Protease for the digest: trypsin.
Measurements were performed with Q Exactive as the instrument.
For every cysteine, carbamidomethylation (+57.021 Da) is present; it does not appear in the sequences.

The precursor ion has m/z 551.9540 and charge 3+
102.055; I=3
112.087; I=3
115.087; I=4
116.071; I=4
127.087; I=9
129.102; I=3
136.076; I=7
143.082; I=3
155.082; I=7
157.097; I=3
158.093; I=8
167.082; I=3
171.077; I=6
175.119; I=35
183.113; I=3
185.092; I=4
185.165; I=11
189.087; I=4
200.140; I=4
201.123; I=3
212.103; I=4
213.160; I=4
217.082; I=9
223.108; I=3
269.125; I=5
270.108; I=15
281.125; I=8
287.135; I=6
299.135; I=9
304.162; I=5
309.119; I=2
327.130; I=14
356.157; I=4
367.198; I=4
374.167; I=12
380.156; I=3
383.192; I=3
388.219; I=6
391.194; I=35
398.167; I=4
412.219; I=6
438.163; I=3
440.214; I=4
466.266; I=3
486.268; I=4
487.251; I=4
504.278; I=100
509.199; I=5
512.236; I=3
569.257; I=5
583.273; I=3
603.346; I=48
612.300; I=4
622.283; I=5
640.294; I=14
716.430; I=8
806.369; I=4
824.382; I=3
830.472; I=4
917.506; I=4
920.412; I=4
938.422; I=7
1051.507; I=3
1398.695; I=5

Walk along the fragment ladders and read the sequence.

From precursor m/z 551.9540 and charge 3+, the neutral mass comes to 1652.840 Da.

Starting from water plus a proton (19.018), the y series reads from the C-terminus:
y1 175.119: +156.101 = R
y2 304.162: +129.043 = E
y3 391.194: +87.032 = S
y4 504.278: +113.084 = L/I
y5 603.346: +99.068 = V
y6 716.430: +113.084 = L/I
y7 830.472: +114.042 = N
y8 917.506: +87.034 = S
MH+ minus the last y ion: 736.34 = residues left unassigned

b series (read from the N-terminus; start 1.007, a proton):
b2 155.082: +154.075 = possibly G + P
b3 212.103: +57.021 = G
b4 327.130: +115.027 = D
b5 440.214: +113.084 = L/I
b6 569.257: +129.043 = E
b7 640.294: +71.037 = A
b9 824.382: +184.088 = possibly P + S
b10 938.422: +114.040 = N
b11 1051.507: +113.085 = L/I

b 640.294 plus y 917.506 differs from the neutral mass plus two protons by 97.05 = P

Reading, N- to C-terminus: [gap 154.075]GDLEAPSNLVLSER (unresolved stretches are given as masses). L = Leu or Ile.

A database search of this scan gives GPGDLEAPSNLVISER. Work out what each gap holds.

154.075: GP, 154.074 by calculation
The whole peptide comes to 1652.837 Da, against 1652.840 measured.

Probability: 0.99
Peak annotations: 175.119 y1, 304.162 y2, 391.194 y3, 504.278 y4, 603.346 y5, 716.430 y6, 830.472 y7, 917.506 y8, 155.082 b2, 212.103 b3, 327.130 b4, 440.214 b5, 569.257 b6, 640.294 b7, 824.382 b9, 938.422 b10, 1051.507 b11, 158.093 y1-NH3, 287.135 y2-NH3, 374.167 y3-NH3, 486.268 y4-H2O, 487.251 y4-NH3, 309.119 b4-H2O, 622.283 b7-H2O, 806.369 b9-H2O, 920.412 b10-H2O, 127.087 a2, 299.135 a4, 412.219 a5, 612.300 a7, 157.097 internal PS-CO, 167.082 internal PS-H2O, 183.113 internal IS-H2O, 185.092 internal PS, 185.165 internal LV-CO, 189.087 internal SE-CO, 201.123 internal IS, 213.160 internal LV, 217.082 internal SE, 270.108 internal PGD, 383.192 internal PGDL, 512.236 internal PGDLE, 583.273 internal PGDLEA, 102.055 immonium E, 112.087 immonium R-NH3